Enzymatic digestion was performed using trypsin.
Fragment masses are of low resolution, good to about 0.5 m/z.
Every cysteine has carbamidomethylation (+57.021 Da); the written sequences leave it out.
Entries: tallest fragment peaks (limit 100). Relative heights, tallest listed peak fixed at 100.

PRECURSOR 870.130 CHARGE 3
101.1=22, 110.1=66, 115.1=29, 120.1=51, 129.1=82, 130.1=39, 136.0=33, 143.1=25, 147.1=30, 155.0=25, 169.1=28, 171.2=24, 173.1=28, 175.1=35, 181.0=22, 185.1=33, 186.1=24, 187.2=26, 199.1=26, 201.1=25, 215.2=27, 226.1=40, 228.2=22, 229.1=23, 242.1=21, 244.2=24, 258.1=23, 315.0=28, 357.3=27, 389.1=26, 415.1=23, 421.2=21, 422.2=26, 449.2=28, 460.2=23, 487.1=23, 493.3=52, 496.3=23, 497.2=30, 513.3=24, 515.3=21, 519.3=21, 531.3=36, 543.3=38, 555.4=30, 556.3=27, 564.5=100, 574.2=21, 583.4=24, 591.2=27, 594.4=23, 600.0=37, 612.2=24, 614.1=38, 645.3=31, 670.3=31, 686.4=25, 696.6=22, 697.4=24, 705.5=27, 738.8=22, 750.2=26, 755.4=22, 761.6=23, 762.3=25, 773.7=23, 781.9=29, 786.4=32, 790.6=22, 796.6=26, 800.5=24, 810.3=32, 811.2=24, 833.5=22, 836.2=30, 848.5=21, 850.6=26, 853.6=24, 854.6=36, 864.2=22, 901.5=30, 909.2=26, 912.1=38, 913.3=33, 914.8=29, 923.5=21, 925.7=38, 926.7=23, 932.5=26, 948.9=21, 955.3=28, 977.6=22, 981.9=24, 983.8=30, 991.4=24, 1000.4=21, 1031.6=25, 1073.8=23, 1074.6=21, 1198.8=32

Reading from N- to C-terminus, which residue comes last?
It is lysine (K).

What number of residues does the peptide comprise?
Peptide length = 26 residues.

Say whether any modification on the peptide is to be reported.
Negative.

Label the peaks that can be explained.
110.1 = immonium H, 115.1 = a2, 129.1 = y1-H2O or b4^2+, 136.0 = immonium Y, 143.1 = b2, 147.1 = y1, 258.1 = y2-H2O, 389.1 = y3, 460.2 = y4, 513.3 = y5-H2O, 531.3 = y5, 564.5 = b12^2+, 574.2 = b7-NH3, 591.2 = b7, 600.0 = y11^2+, 614.1 = b13^2+, 670.3 = b14^2+, 755.4 = y7-H2O, 848.5 = y16^2+, 854.6 = b18^2+, 864.2 = parent-H2O^3+, 901.5 = y8, 1000.4 = y9, 1198.8 = y11

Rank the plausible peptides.
AAGGGNYKGHVDVLAPTVQELAALEK
Confidence: 0.99
Also possible: -

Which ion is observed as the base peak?
Peak m/z 564.5 -> b12^2+: the first 12 residues (AAGGGNYKGHVD), charge 2+.

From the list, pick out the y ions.
y1, y3, y4, y5, y8, y9, y11 and y16.

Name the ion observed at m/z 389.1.
mz=389.1; ion=y3; description=the last 3 residues (LEK), charge 1+

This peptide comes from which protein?
ATP-dependent RNA helicase DDX1 (Ddx1, Q91VR5), residues 695 to 720.